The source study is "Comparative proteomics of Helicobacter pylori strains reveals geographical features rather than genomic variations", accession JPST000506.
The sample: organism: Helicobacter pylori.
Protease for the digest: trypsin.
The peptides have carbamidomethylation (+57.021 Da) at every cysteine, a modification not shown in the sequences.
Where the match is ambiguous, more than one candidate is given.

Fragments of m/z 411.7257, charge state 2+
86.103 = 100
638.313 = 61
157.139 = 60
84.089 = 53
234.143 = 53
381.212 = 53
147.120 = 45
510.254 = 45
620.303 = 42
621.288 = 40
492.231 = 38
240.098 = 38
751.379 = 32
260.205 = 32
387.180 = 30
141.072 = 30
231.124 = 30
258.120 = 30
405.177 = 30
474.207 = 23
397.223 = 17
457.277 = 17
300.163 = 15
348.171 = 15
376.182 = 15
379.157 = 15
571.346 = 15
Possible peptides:
1. ALQEFSK 99%
Elemental formula: C37H59N9O12
Share of listed intensity explained: 33%
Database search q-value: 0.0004
Precursor neutral mass: 821.437 Da
Peak labels: 234.143 (y2), 381.212 (y3), 405.177 (QEF internal), 510.254 (y4), 620.303 (y5-H2O), 621.288 (y5-NH3), 638.313 (y5)